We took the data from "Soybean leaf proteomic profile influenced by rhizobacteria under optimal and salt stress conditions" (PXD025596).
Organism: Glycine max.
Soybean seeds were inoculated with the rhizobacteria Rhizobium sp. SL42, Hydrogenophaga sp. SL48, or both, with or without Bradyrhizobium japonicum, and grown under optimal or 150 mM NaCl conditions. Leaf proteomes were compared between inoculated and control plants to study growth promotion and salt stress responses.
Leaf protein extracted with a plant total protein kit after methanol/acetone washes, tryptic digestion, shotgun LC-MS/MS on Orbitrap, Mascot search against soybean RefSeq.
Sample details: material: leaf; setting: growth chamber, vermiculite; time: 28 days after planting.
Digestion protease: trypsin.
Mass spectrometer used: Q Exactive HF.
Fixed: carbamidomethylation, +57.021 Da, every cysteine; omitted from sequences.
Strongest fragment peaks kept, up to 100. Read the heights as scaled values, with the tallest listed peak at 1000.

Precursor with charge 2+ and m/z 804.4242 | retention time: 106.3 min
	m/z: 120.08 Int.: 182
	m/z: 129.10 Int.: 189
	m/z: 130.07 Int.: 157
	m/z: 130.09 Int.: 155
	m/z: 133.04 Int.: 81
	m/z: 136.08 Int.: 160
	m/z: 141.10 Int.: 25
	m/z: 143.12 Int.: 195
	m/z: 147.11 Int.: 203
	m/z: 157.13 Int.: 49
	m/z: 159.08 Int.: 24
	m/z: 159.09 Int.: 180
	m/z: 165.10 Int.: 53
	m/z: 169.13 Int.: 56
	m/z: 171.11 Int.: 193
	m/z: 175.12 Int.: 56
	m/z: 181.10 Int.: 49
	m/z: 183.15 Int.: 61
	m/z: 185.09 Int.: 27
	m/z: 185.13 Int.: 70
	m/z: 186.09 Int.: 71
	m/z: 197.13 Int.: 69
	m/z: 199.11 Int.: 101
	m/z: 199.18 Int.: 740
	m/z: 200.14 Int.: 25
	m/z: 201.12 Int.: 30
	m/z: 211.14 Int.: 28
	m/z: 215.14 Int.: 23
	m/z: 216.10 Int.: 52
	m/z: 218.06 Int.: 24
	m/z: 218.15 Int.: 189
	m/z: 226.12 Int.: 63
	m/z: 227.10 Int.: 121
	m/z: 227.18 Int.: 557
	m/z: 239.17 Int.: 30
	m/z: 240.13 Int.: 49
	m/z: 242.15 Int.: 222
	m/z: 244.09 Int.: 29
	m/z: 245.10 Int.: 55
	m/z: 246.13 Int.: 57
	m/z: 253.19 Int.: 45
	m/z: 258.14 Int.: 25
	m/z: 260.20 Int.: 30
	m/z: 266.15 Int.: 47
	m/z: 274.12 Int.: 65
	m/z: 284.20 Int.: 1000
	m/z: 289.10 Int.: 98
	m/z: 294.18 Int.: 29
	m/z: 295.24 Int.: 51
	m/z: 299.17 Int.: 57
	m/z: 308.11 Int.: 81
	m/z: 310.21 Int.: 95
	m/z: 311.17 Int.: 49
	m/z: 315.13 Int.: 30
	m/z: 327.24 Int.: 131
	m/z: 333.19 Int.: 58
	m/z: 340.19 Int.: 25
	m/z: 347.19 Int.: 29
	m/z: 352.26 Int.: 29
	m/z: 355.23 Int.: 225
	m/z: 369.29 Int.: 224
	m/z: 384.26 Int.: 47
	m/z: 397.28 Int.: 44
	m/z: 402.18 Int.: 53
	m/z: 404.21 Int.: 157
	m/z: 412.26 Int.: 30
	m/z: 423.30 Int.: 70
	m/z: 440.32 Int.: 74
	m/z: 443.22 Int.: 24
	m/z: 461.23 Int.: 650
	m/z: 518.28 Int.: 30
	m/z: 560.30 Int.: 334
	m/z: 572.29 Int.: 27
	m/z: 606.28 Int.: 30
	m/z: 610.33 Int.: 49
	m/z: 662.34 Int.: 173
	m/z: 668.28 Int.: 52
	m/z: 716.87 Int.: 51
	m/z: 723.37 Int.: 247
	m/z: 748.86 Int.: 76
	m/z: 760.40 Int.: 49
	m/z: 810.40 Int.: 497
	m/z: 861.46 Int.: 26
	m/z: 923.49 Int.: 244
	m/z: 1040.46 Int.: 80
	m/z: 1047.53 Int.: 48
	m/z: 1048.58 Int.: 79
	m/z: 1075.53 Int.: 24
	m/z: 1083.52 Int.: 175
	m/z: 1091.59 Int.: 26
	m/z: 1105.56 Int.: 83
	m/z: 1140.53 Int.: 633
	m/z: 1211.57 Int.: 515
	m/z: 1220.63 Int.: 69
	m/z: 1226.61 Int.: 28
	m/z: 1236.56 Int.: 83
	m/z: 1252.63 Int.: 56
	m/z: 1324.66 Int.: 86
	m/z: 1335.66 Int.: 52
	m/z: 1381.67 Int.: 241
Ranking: {"LLGLAGCLSYVGGEAK": "99%"}
Modified residues: only the fixed ones | Monoisotopic mass: 1606.8389 Da | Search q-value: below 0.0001 | Stretches of unproven order: none
Labelled peaks: b3 (284.20); a2 (199.18); y5 (461.23); y11 (1140.53); b2 (227.18); y12 (1211.57); y8 (810.40); y6 (560.30); y7 (723.37); y9 (923.49); y14 (1381.67); internal LGLA (355.23); a4 (369.29); internal GLA (242.15); y1 (147.11); internal LG-CO (143.12); internal LG (171.11); y2 (218.15); y1-H2O (129.10); y10 (1083.52); imm Y (136.08); y4 (404.21); y1-NH3 (130.09); internal AGC (289.10); y13 (1324.66); imm C(cam) (133.04); internal LA (185.13); internal CL (274.12); internal CL-CO (246.13); internal GLAG (299.17); internal LAGC (402.18); internal LA-CO (157.13); b4 (397.28); y2-NH3 (201.12); internal GGEA (315.13); y3 (347.19); internal GGE (244.09); y2-H2O (200.14); y5-H2O (443.22); internal GC (218.06)